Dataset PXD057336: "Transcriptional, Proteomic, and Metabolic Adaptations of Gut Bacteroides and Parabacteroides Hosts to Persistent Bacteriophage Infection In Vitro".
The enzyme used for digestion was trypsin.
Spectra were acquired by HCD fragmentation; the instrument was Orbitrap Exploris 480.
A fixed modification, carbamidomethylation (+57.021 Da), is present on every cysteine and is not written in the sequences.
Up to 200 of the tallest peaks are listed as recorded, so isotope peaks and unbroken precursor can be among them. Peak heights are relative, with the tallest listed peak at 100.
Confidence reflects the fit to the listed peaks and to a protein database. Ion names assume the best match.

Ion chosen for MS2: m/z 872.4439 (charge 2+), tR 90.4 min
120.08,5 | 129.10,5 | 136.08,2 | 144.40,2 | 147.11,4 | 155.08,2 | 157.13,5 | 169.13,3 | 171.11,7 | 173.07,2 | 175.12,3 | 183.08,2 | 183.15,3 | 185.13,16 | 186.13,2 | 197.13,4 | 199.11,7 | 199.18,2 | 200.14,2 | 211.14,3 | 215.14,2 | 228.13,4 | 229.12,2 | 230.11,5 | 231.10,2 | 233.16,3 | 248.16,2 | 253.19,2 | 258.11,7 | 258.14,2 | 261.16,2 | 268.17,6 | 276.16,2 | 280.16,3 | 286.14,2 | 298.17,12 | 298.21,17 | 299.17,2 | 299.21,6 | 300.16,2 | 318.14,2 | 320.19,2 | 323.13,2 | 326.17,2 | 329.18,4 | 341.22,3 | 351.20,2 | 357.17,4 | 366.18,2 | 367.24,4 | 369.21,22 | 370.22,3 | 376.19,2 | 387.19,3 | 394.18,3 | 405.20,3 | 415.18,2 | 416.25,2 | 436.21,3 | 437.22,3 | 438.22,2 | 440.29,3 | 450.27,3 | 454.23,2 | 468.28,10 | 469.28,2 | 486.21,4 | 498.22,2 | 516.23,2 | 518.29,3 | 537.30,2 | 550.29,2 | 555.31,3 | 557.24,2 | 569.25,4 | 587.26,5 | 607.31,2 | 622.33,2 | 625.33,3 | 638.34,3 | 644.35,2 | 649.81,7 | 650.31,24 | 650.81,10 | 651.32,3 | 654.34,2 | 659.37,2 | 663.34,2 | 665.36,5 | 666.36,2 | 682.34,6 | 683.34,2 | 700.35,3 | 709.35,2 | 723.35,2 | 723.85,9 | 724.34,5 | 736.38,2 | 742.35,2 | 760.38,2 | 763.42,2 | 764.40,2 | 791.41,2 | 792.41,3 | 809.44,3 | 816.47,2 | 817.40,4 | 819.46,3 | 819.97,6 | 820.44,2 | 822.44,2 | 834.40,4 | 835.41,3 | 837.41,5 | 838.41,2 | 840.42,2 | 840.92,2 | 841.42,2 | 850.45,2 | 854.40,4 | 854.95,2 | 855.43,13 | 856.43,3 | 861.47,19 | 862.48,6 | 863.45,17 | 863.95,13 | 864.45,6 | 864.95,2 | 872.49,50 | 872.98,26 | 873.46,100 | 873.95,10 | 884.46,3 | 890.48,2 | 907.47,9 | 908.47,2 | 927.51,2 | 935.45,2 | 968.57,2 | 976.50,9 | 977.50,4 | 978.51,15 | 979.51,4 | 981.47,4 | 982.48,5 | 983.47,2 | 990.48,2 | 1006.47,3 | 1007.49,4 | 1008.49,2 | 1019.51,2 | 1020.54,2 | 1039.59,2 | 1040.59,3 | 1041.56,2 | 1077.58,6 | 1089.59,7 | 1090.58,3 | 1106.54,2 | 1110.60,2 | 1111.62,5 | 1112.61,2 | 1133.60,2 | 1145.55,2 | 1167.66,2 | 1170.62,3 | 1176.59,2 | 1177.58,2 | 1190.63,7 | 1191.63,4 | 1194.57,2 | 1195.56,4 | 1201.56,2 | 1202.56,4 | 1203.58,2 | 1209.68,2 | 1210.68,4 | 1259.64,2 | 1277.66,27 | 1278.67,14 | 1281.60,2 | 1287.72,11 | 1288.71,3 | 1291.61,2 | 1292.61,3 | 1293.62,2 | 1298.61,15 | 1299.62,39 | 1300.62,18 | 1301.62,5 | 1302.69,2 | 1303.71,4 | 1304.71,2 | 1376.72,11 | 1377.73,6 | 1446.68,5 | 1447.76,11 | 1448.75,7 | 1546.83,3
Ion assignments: {"120.08": "Imm-F", "136.08": "Imm-Y", "157.13": "a2", "175.12": "y1", "185.13": "b2", "186.13": "b2 iso1", "298.21": "b3", "299.21": "b3 iso1", "376.19": "y3", "650.31": "y12^2", "650.81": "y12^2 iso1", "651.32": "y12^2 iso2", "663.34": "y6", "723.85": "y13^2", "724.34": "y13^2 iso1", "760.38": "y7-H2O", "817.40": "y8-H2O", "863.45": "p-H2O^2", "863.95": "p-H2O^2 iso1", "864.45": "p-H2O^2 iso2", "864.95": "p-H2O^2 iso3", "982.48": "y9", "983.47": "y9 iso1", "1145.55": "y10", "1202.56": "y11", "1281.60": "y12-H2O", "1299.62": "y12", "1300.62": "y12 iso1", "1301.62": "y12 iso2", "1446.68": "y13"}
Rank 1: AILFPGYFGN[+0.9840]STVNSR
Match probability: 55%